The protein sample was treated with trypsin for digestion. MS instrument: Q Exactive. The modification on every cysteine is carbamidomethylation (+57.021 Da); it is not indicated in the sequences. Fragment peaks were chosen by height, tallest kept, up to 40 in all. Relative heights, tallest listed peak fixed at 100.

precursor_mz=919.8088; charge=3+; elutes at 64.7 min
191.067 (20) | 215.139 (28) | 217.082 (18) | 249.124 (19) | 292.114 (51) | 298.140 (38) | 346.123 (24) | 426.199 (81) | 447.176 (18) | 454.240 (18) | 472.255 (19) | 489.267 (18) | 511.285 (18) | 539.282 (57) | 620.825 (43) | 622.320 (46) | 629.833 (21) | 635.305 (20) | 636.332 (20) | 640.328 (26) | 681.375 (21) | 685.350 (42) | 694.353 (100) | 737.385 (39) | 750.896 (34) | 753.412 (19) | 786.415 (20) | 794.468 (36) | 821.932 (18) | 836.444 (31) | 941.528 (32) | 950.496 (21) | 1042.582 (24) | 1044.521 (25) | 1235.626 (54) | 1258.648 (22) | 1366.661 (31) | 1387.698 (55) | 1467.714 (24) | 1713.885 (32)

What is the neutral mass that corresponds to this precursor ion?
M = (m/z − 1.00728) × 3 = 2756.405 Da.

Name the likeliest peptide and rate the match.
QWRPILFTSEEIAAAPAEQITLTGD, 98%

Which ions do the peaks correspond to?
191.067 is y2, 292.114 is y3, 1044.521 is y10, 681.375 is b5, 794.468 is b6, 941.528 is b7, 1042.582 is b8, 1258.648 is b10, 629.833 is b10^2, 1387.698 is b11, 694.353 is b11^2, 750.896 is b12^2, 786.415 is b13^2, 821.932 is b14^2, 1713.885 is b15, 620.825 is b10-18^2, 685.350 is b11-18^2, 215.139 is int(IT), 217.082 is int(SE), 249.124 is int(FT), 298.140 is int(PAE), 346.123 is int(SEE), 426.199 is int(PAEQ), 539.282 is int(PAEQI), 640.328 is int(PAEQIT)

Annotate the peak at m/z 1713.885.
The ion observed at m/z 1713.885 is b15. It represents the first 15 residues (QWRPILFTSEEIAAA), charge 1+.

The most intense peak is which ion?
m/z: 694.353 | Ion: b11^2 | Description: the first 11 residues (QWRPILFTSEE), charge 2+